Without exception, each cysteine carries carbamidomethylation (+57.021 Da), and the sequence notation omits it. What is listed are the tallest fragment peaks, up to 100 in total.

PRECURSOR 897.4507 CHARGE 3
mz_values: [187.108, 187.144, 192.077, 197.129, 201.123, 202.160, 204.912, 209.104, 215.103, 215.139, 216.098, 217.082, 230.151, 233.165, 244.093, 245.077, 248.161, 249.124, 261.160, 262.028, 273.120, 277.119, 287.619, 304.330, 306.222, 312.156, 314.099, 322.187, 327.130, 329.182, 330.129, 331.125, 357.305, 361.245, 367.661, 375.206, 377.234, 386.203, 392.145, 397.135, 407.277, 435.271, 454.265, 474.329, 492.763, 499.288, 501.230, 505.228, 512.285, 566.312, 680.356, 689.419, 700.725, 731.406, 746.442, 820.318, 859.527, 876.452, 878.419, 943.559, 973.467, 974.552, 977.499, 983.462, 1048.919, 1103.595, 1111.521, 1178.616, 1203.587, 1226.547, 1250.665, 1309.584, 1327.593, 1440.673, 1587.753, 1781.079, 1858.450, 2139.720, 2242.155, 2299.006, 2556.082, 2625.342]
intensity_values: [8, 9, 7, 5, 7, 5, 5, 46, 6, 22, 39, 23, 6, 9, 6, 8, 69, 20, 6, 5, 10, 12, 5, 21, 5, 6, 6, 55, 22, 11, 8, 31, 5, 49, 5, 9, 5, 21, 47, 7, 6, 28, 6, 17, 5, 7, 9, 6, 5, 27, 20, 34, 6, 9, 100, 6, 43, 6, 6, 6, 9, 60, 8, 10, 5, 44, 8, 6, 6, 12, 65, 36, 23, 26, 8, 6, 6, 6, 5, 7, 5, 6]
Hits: {"AHLLMNSESQDTIFEDIGSQILTK": 0.99}
Error: +1.3 ppm
Share of listed intensity explained: 79%
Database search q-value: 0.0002
Observed mass: 2689.330 Da
Order not fixed by the main ion series: A1-H2, S7-S9, S19-Q20, T23-K24
Interpreted peaks: 187.144 int. TI-CO, 197.129 int. TI-H2O, 209.104 b(2), 215.139 int. TI, 216.098 int. SQ, 217.082 int. SE, 230.151 y(2)-H2O, 233.165 int. IF-CO, 244.093 int. QD, 245.077 int. ED, 248.161 y(2), 249.124 int. FE-CO, 261.160 int. IF, 273.120 int. GSQ, 277.119 int. FE, 322.187 b(3), 329.182 int. SQI, 331.125 int. NSE, 361.245 y(3), 386.203 int. IGSQ, 392.145 int. FED, 407.277 a(4), 435.271 b(4), 474.329 y(4), 505.228 int. IFED, 566.312 b(5), 680.356 b(6), 689.419 y(6), 746.442 y(7), 859.527 y(8), 878.419 b(8)-H2O, 974.552 y(9), 983.462 b(9), 1103.595 y(10), 1111.521 b(10), 1226.547 b(11), 1250.665 y(11), 1309.584 b(12)-H2O, 1327.593 b(12), 1440.673 b(13), 1587.753 b(14)

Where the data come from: Enzyme: trypsin. The instrument used was Q Exactive.